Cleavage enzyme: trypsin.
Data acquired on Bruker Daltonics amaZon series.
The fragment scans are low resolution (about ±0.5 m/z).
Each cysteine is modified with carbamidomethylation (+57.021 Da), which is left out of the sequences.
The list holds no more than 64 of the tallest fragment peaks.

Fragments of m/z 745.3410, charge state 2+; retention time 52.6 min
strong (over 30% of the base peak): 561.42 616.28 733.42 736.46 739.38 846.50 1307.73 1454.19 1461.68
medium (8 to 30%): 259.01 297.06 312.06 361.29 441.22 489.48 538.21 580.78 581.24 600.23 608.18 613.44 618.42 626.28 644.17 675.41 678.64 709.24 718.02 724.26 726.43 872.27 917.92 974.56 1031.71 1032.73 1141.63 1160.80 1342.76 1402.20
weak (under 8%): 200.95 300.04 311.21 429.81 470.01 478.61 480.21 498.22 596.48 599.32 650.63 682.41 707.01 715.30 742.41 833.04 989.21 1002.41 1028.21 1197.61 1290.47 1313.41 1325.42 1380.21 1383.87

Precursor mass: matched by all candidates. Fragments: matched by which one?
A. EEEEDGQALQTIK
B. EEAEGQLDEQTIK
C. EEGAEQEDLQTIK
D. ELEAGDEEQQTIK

EEAEGQLDEQTIK, labeled B.

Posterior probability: 0.99
Fragment matches: 259.01 b2 | 312.06 b3-H2O | 361.29 y3 | 441.22 b4-H2O | 489.48 y4 | 498.22 b5-H2O | 581.24 y10^2+ | 616.28 y11^2+ | 618.42 y5 | 626.28 b6-H2O | 644.17 b6 | 715.30 y6-H2O | 733.42 y6 | 736.46 prec-H2O^2+ | 739.38 b7-H2O | 846.50 y7 | 872.27 b8 | 974.56 y8 | 1031.71 y9 | 1032.73 y9 isotope | 1160.80 y10 | 1342.76 y12-H2O